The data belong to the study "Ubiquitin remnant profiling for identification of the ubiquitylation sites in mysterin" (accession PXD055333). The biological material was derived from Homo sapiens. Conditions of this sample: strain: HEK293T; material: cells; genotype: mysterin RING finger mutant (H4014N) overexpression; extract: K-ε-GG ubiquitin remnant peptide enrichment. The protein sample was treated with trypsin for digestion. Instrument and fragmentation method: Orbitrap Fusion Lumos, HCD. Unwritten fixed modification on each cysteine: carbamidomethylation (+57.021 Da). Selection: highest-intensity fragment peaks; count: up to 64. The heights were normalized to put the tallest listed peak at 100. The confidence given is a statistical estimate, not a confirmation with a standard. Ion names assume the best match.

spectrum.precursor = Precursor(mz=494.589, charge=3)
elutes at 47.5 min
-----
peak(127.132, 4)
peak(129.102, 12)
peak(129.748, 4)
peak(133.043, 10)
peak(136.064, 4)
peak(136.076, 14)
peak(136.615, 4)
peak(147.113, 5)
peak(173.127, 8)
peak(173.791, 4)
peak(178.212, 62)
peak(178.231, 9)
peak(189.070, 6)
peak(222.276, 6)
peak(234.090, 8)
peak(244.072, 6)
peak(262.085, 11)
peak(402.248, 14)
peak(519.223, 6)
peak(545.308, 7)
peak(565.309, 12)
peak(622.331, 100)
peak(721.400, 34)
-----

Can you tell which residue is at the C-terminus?
It is arginine (R).

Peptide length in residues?
It contains 12 residues.

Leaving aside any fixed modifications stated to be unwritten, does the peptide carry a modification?
Yes. Modification list: a diglycine remnant of ubiquitin on K6.

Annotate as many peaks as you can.
y3 402.248, y4 565.309, y5 622.331, y6 721.400, b2 262.085, b5 519.223, b2-H2O 244.072, a1 133.043, a2 234.090, immonium Y 136.076

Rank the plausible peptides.
CTLGSK[GG]VGYQVR (prob. 0.99)